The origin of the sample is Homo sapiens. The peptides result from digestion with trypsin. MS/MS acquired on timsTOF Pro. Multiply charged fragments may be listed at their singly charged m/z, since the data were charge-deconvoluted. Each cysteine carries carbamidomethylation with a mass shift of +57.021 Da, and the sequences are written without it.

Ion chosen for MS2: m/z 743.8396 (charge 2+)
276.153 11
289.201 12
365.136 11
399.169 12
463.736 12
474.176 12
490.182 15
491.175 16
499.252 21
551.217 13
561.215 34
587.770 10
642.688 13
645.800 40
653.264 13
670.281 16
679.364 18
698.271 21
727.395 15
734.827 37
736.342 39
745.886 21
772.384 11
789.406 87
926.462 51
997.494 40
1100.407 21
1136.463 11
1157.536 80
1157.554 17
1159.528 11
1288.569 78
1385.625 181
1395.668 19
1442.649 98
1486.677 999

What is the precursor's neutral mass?
The neutral mass is 1485.665 Da, from (m/z − 1.00728) × 2.

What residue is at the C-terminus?
Arginine, R.

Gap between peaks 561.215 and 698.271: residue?
That is a gap of 137.056, so it matches histidine (H) (residue mass 137.059).

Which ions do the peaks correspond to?
mz,ion
463.736,y7^2
490.182,b4
499.252,y8^2
561.215,b5
670.281,a6
698.271,b6
734.827,precursor-H2O^2
772.384,y6-NH3
789.406,y6
926.462,y7
997.494,y8
1100.407,b9
1157.536,y9
1288.569,y10
1385.625,y11
1486.677,precursor

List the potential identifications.
TPMCAHCNQVIR (prob. 0.99)

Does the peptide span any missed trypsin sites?
No.